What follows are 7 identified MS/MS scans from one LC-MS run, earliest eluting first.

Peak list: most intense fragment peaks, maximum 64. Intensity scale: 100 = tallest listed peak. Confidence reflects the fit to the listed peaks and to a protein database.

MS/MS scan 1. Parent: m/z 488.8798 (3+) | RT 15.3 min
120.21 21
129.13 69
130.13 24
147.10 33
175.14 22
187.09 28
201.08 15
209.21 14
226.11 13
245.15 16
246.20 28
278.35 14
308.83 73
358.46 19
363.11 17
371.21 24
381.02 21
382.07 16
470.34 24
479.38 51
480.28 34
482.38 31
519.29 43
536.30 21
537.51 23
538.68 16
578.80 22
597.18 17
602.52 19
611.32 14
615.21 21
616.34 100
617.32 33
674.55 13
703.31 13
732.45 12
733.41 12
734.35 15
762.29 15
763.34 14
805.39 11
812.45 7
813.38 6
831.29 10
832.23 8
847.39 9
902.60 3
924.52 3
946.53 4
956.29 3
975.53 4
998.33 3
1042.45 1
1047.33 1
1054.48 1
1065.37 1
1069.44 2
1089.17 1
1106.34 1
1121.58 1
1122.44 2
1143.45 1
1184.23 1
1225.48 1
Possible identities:
1) ENHMCFSPGSEVK (confidence 90%)
Fragment matches: 616.34 y6; 308.83 y6++; 129.13 y1-H2O; 519.29 y5; 147.10 y1; 617.32 y6 M+1; 246.20 y2; 381.02 b3; 615.21 b5; 120.21 imm. F; 602.52 y11-H2O++; 597.18 b5-H2O; 363.11 b3-H2O; 762.29 b6; 611.32 y11++; 703.31 y7; 226.11 b2-H2O; 831.29 b7-H2O; 946.53 b8

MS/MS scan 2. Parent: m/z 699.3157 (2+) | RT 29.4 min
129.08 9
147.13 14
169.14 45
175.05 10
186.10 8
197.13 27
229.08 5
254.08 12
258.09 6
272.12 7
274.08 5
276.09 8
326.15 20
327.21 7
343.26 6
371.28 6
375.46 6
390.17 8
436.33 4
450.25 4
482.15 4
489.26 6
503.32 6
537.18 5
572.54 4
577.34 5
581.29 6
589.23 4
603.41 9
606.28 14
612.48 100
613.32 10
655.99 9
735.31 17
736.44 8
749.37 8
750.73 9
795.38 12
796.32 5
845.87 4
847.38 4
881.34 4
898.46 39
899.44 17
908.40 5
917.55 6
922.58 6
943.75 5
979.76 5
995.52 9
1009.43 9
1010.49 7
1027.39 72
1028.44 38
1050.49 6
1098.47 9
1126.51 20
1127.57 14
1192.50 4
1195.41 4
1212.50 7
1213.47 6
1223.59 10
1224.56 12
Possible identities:
1) SSPVEYECINEK (confidence 90%)
Fragment matches: 612.48 y10++; 1027.39 y8; 898.46 y7; 1028.44 y8 M+1; 1126.51 y9; 735.31 y6; 899.44 y7 M+1; 147.13 y1; 1127.57 y9 M+1; 606.28 y5; 254.08 b3-H2O; 175.05 b2; 1223.59 y10; 129.08 y1-H2O; 603.41 y10-H2O++; 1009.43 y8-H2O; 655.99 y11++; 390.17 y3; 736.44 y6 M+1; 276.09 y2; 272.12 b3; 503.32 y4; 258.09 y2-H2O; 343.26 a4; 371.28 b4; 881.34 y7-NH3; 589.23 y5-NH3; 482.15 b5-H2O

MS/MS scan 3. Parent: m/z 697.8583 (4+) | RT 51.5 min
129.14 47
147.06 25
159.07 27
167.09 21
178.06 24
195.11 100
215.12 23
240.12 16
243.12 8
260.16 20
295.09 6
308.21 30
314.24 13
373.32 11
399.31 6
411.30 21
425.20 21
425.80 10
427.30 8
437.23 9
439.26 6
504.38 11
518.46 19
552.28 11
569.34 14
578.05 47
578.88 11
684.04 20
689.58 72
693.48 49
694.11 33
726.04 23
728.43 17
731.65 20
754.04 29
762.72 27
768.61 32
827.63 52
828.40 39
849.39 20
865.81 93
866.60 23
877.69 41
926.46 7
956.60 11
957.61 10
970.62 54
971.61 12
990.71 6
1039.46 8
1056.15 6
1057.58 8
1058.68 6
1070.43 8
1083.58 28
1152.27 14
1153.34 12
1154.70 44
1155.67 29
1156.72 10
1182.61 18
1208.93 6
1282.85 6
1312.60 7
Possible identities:
1) GHIEDCGHWTQIEKPTEVNQILIK (confidence 90%)
Fragment matches: 195.11 b2; 865.81 y22+++; 689.58 b12++; 970.62 y16++; 827.63 y7; 693.48 parent-H2O++++; 578.05 y10++ or b15+++; 129.14 y1-H2O; 1154.70 y10; 877.69 y15++; 768.61 b20+++; 308.21 b3; 1155.67 y10 M+1; 754.04 b13++ or y13-H2O++; 159.07 imm. W; 147.06 y1; 425.20 b8++; 167.09 a2; 260.16 y2; 849.39 b8; 518.46 b9++; 728.43 y6; 1152.27 b20++; 956.60 y8; 552.28 b5; 373.32 y3; 437.23 b4; 1039.46 y17++; 1057.58 y9; 243.12 y2-NH3; 1312.60 b23-H2O++; 1208.93 b21++; 1282.85 y11

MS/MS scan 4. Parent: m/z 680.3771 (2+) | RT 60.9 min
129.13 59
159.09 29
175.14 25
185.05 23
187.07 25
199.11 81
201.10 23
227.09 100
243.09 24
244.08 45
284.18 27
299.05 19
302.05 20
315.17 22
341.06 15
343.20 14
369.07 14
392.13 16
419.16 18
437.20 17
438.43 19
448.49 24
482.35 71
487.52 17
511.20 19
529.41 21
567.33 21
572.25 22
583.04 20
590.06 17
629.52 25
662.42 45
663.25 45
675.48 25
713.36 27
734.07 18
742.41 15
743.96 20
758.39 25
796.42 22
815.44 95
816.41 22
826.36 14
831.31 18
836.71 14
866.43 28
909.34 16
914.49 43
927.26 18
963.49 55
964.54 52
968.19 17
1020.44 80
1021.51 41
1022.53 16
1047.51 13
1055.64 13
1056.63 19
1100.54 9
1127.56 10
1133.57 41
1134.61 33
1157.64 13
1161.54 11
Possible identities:
1) LLLGPCTPVQYR (confidence 90%)
Fragment matches: 227.09 b2; 199.11 a2; 1020.44 y9; 482.35 y8++; 963.49 y8; 662.42 y5; 1133.57 y10; 1021.51 y9 M+1; 1134.61 y10 M+1; 866.43 y7; 175.14 y1; 567.33 y10++; 1157.64 a11

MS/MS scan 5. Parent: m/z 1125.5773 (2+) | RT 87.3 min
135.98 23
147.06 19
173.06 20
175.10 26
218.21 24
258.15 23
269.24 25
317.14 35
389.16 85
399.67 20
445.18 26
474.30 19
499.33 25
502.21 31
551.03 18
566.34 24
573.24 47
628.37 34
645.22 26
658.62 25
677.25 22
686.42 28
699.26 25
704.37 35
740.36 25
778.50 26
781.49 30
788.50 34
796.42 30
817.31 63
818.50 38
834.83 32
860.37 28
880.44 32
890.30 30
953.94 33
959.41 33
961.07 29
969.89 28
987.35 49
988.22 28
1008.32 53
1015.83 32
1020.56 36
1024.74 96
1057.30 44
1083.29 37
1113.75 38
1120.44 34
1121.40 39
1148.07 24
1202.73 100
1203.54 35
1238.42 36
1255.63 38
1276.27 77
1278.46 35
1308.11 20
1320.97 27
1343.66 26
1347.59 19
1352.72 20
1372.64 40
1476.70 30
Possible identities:
1) TTPYQIACGISQGLADNTVVAK (confidence 90%)
Fragment matches: 1202.73 y12; 1024.74 y20++; 817.31 y8; 987.35 y10; 573.24 b5-H2O; 1372.64 y14; 818.50 y8 M+1; 1203.54 y12 M+1; 704.37 b6; 317.14 y3; 1476.70 a15; 988.22 y10 M+1; 686.42 b6-H2O; 860.37 b8-H2O; 445.18 b4-H2O; 175.10 a2; 499.33 y5-H2O; 658.62 y13++; 218.21 y2; 135.98 imm. Y; 147.06 y1

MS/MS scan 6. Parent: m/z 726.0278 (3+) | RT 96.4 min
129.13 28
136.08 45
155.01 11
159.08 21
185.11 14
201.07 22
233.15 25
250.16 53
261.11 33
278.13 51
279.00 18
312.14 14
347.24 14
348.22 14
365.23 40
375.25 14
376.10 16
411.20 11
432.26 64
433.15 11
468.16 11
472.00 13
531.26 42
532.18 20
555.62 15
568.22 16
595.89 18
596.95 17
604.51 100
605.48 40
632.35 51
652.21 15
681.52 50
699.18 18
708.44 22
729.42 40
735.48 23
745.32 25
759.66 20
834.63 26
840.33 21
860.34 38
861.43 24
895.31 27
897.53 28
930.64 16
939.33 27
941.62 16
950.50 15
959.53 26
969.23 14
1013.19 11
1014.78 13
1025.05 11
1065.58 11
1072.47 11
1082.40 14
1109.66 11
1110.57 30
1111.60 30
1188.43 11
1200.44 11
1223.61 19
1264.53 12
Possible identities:
1) QQQSLMVPGPPSSMWLFSR (confidence 90%)
Calculated mass: 2175.0605 Da | Precursor mass error: +0.5 ppm
Fragment matches: 604.51 y10++; 681.52 y12++; 1110.57 y9; 708.44 y5; 159.08 imm. W; 568.22 b5-NH3; 1264.53 y11

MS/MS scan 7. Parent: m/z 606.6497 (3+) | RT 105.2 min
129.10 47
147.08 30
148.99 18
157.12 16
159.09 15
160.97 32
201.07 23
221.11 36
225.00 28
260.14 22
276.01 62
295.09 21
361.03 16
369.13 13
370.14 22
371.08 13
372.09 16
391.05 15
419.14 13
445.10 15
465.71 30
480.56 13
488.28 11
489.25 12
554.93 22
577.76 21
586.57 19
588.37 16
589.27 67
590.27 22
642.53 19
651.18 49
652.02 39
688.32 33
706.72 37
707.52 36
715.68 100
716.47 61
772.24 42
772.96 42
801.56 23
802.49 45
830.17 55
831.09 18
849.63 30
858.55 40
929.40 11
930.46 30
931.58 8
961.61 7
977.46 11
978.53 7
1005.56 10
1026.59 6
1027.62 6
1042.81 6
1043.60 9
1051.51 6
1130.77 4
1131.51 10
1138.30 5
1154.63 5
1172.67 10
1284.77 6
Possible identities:
1) CGDLEEELKIVTNNLK (confidence 90%)
Fragment matches: 715.68 y12++; 589.27 y5; 276.01 b3; 651.18 y11++; 129.10 y1-H2O; 772.24 y13++; 688.32 y6; 160.97 b2; 465.71 y8++; 147.08 y1; 801.56 y7; 590.27 y5 M+1; 260.14 y2; 295.09 y5++; 577.76 y10-NH3++ or y10-H2O++; 586.57 y10++; 445.10 b8++; 929.40 y8; 488.28 y4; 1042.81 y9; 1154.63 y10-NH3

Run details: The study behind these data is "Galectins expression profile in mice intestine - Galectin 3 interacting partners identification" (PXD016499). Derived from Mus musculus. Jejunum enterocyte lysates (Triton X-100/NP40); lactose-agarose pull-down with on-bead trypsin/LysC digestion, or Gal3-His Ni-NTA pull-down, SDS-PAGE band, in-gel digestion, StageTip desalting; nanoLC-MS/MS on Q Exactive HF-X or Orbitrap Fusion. Recorded for this sample: strain: C57BL/6; material: jejunum enterocytes. Digestion protease: trypsin. Peptides were fragmented with HCD. Fragment tolerance: 0.5 m/z.